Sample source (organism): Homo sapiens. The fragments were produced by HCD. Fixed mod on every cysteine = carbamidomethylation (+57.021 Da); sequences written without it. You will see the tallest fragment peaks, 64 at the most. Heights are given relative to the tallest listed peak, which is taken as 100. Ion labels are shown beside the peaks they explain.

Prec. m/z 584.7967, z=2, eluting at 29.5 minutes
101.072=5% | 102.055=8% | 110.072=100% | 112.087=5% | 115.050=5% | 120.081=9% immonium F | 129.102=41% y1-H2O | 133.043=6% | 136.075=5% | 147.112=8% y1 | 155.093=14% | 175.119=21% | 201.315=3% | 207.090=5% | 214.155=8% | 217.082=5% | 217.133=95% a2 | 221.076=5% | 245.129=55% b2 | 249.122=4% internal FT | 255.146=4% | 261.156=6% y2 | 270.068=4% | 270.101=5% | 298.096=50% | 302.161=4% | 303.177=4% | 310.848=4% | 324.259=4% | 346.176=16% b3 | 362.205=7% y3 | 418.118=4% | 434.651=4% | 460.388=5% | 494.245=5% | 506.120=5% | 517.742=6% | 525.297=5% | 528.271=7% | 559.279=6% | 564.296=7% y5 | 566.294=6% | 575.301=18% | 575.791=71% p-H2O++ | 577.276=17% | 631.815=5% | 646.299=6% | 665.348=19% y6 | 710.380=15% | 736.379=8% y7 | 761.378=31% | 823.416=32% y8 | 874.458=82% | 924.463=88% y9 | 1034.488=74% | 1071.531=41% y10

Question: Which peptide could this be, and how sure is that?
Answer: {"PFTSATTTTNK": 0.99}

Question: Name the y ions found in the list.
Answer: y1, y2, y3, y5, y6, y7, y8, y9 and y10.

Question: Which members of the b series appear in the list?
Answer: b2 and b3.

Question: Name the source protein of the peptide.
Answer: Epidermal growth factor receptor substrate 15 (EPS15, P42566), residues 826 to 836.

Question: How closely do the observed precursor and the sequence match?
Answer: Calculated m/z: 584.7959; error: +1.4 ppm.